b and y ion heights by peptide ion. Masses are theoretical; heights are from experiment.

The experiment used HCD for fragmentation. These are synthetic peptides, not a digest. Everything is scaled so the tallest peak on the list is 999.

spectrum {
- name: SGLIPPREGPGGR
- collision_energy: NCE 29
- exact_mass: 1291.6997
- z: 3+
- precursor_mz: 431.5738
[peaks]
145.061 → 20 b2
175.119 → 18 y1
258.145 → 145 b3
364.694 → 21 y7²⁺
371.229 → 8 b4
413.220 → 89 y8²⁺
443.236 → 18 y5
461.746 → 999 y9²⁺
518.288 → 221 y10²⁺
572.279 → 13 y6
574.830 → 61 y11²⁺
603.341 → 40 y12²⁺
}

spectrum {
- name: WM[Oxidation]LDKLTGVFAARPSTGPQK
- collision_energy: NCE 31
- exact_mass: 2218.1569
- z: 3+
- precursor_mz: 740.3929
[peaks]
147.113 → 475 y1
275.171 → 39 y2
334.122 → 679 b2
372.224 → 169 y3
429.246 → 85 y4
447.206 → 104 b3
530.293 → 84 y5
562.233 → 103 b4
580.315 → 206 y11²⁺
617.325 → 48 y6
629.849 → 63 y12²⁺
658.359 → 366 y13²⁺
675.350 → 65 b12²⁺
708.883 → 673 y14²⁺
714.378 → 422 y7
753.400 → 119 b13²⁺
765.425 → 552 y15²⁺
803.412 → 146 b6
829.473 → 457 y16²⁺
845.443 → 58 b15²⁺
870.479 → 109 y8
886.986 → 463 y17²⁺
904.460 → 55 b7
924.477 → 383 b17²⁺
941.516 → 145 y9
943.528 → 999 y18²⁺
961.481 → 67 b8
1012.553 → 180 y10
1037.033 → 249 b19²⁺
1060.550 → 95 b9
1159.622 → 168 y11
1315.712 → 75 y13
1416.759 → 97 y14
}

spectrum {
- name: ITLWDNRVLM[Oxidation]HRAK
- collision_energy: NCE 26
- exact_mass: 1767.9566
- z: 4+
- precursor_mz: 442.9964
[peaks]
147.113 → 104 y1
215.139 → 276 b2
218.150 → 8 y2
380.885 → 144 y9³⁺
386.218 → 10 y6²⁺
419.228 → 32 y10³⁺
435.753 → 11 y7²⁺
481.254 → 363 y11³⁺
511.310 → 21 y4
513.803 → 13 y8²⁺
514.302 → 9 b4
518.949 → 840 y12³⁺
541.624 → 10 b13³⁺
552.631 → 517 y13³⁺
570.825 → 179 y9²⁺
628.338 → 462 y10²⁺
629.329 → 94 b5
658.345 → 31 y5
721.378 → 999 y11²⁺
771.429 → 12 y6
777.920 → 26 y12²⁺
}

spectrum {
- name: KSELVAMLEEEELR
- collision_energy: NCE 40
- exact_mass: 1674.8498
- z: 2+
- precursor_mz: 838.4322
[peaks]
175.119 → 723 y1
216.134 → 149 b2
288.203 → 533 y2
345.177 → 161 b3
417.246 → 206 y3
458.261 → 99 b4
546.288 → 269 y4
557.329 → 65 b5
628.366 → 33 b6
675.331 → 266 y5
759.407 → 30 b7
804.373 → 202 y6
917.457 → 357 y7
1048.498 → 419 y8
1119.535 → 999 y9
1218.604 → 495 y10
1331.688 → 178 y11
1460.730 → 53 y12
1547.762 → 50 y13
}

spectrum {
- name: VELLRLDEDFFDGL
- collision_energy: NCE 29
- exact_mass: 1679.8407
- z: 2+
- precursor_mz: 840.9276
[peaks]
132.102 → 192 y1
189.123 → 153 y2
229.118 → 205 b2
304.150 → 680 y3
342.202 → 79 b3
451.219 → 544 y4
542.288 → 87 b9²⁺
598.287 → 50 y5
611.388 → 135 b5
724.472 → 73 b6
775.380 → 28 b13²⁺
839.499 → 157 b7
968.541 → 190 b8
1083.568 → 884 b9
1226.569 → 68 y10
1230.636 → 999 b10
1339.653 → 43 y11
1377.705 → 908 b11
1452.737 → 96 y12
1492.732 → 67 b12
1549.753 → 71 b13
}

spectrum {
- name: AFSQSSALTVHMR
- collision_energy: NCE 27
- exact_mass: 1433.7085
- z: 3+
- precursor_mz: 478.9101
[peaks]
175.119 → 327 y1
219.113 → 520 b2
414.231 → 241 y7²⁺
443.218 → 482 y3
457.747 → 193 y8²⁺
501.263 → 654 y9²⁺
542.287 → 387 y4
608.809 → 999 y11²⁺
643.334 → 623 y5
756.419 → 402 y6
827.456 → 181 y7
1001.520 → 716 y9
}

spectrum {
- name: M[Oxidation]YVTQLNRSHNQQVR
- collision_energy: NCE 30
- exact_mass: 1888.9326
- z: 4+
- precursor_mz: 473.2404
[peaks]
175.119 → 470 y1
274.187 → 98 y2
311.106 → 77 b2
402.246 → 384 y3
410.174 → 52 b3
460.580 → 66 y11³⁺
494.262 → 647 y12³⁺
527.285 → 394 y13³⁺
530.305 → 353 y4
539.591 → 193 b13³⁺
569.795 → 427 y9²⁺
626.337 → 695 y10²⁺
644.347 → 520 y5
690.366 → 484 y11²⁺
740.890 → 999 y12²⁺
}

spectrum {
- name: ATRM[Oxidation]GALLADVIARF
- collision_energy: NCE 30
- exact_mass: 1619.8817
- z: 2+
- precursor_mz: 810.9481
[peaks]
166.086 → 99 y1
173.092 → 40 b2
322.187 → 72 y2
329.193 → 174 b3
393.224 → 61 y3
506.309 → 81 y4
508.763 → 93 b10²⁺
558.298 → 72 b11²⁺
605.377 → 999 y5
717.371 → 39 b7
720.404 → 134 y6
724.906 → 41 y13²⁺
728.409 → 247 b14²⁺
791.441 → 158 y7
830.455 → 56 b8
904.525 → 164 y8
1016.519 → 390 b10
1115.588 → 89 b11
1145.668 → 183 y11
1228.672 → 156 b12
1292.703 → 50 y12
}